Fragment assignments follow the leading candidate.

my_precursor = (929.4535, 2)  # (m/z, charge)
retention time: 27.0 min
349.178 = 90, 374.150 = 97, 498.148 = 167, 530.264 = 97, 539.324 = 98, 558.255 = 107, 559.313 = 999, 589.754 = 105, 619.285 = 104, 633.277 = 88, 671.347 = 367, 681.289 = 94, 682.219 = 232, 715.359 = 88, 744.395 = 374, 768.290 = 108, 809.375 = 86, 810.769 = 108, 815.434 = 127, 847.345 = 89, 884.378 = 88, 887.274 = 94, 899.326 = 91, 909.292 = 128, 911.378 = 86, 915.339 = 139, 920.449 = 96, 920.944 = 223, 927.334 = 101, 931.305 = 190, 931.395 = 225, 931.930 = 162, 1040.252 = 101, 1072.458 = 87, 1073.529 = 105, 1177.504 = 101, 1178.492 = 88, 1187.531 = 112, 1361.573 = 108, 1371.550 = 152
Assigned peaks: y_3 +SSR at 349.178, y_5 +PI at 559.313, y_7 +GQ at 744.395, y_8 +A at 815.434, y_11 +NGS at 1073.529, b_5 at 558.255, b_6 +L at 671.347, precursor-H2O^2 at 920.449, precursor-NH3^2 at 920.944
Match: AINMQLNNGSAGQPISSR [fairly high, 90%]
Mods: none; Formula: C75H128N26O27S; Theoretical neutral mass: 1856.9163 Da; Explained intensity: 41%; Precursor neutral mass: 1856.892 Da

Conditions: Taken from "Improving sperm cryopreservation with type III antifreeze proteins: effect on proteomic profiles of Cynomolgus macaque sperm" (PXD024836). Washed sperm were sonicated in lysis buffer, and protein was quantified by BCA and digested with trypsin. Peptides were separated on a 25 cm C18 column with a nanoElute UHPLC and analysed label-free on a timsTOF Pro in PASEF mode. The sample: organism: Macaca fascicularis; material: sperm. The digesting enzyme was trypsin. The peptides were measured on timsTOF Pro.